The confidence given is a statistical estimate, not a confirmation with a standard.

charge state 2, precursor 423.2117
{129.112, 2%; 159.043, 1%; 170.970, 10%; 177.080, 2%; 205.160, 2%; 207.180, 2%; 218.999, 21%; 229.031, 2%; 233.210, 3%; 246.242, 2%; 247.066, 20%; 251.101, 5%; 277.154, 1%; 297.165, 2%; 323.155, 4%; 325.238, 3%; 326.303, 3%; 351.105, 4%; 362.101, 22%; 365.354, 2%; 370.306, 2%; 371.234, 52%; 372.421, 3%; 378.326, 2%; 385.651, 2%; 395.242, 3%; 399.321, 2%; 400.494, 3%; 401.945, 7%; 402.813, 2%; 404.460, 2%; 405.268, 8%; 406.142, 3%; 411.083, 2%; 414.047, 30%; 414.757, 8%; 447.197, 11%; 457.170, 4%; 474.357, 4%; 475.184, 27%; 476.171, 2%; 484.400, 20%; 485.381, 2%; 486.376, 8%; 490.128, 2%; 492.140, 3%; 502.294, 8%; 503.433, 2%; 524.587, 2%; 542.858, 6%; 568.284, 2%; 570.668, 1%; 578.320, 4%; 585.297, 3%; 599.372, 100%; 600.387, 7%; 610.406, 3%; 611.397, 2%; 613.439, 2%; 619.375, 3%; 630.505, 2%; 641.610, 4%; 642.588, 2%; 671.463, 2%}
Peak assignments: -
First choice: not identified

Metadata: The sample was prepared from Bacillus subtilis subsp. subtilis str. 168. Recorded for this sample: strain: 168 trp+; material: cells (intracellular proteins); extract: Arg-C digest; method: LTQ Orbitrap Elite, CID. Fragmentation: CID.